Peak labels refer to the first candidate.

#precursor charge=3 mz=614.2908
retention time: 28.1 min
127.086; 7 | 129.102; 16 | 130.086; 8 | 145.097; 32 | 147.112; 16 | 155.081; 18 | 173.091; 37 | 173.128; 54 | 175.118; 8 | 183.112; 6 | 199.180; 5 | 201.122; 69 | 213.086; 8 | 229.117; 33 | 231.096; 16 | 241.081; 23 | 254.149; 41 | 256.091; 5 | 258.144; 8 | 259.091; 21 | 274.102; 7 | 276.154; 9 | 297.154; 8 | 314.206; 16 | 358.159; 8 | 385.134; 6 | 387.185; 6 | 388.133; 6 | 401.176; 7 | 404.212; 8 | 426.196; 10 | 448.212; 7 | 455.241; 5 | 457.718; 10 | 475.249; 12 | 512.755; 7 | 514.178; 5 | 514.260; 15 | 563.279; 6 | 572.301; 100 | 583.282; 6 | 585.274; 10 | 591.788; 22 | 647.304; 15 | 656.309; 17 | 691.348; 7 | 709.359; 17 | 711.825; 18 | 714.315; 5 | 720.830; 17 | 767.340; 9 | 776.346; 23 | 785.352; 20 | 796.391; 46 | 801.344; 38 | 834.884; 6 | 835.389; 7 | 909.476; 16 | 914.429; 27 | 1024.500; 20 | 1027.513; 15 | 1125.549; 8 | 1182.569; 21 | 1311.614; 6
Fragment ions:
- y1 +K, 147.112
- y2 +E, 276.154
- y3 +Q, 404.212
- y4 +A, 475.249
- y5 +P, 572.301
- y6 +H, 709.359
- y7 +S, 796.391
- y8 +I, 909.476
- y8 2+, 455.241
- y9 +D, 1024.500
- y9 2+, 512.755
- y10 +T, 1125.549
- y10 2+, 563.279
- y11 +G, 1182.569
- y11 2+, 591.788
- y12 +E, 1311.614
- y12 2+, 656.309
- y13 2+ +E, 720.830
- y14 2+ +E, 785.352
- y15 2+ +V, 834.884
- b2 +AT, 173.091
- y1-H2O, 129.102
- y1-NH3, 130.086
- y2-H2O, 258.144
- y3-NH3, 387.185
- y6-H2O, 691.348
- y12-H2O 2+, 647.304
- y13-H2O 2+, 711.825
- y14-H2O 2+, 776.346
- b2-H2O, 155.081
- b3-H2O, 254.149
- a2, 145.097
- int(VE), 229.117
- int(EE-CO), 231.096
- int(EE-H2O), 241.081
- int(GTD-H2O), 256.091
- int(EE), 259.091
- int(GTD), 274.102
- int(PAQ), 297.154
- int(VEE), 358.159
- int(EEE), 388.133
- int(PAQE), 426.196
- y15 2+ iso1, 835.389
Leading candidate: ATVEEEGTDISHPAQEK
Reliability: high, 99%
PTMs: none
Chemical formula: C76H121N21O32
Calculated monoisotopic mass: 1839.8487 Da
Mass error: +1.0 ppm
Backbone bonds with an ion: 15 of 16
Observed mass: 1839.851 Da
Stretches of unproven order: A1-T2
Likely also present: SIIISEHGTDR [z=2] - y1 175.118, b2 201.122, b3 314.206, y4 448.212, y5 585.274, y6 714.315, y7 801.344, y8 914.429, y9 1027.513

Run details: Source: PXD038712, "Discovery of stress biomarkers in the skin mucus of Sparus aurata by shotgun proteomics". The origin of the sample is Sparus aurata. Digestion of the proteins employed trypsin. Which instrument? Q Exactive.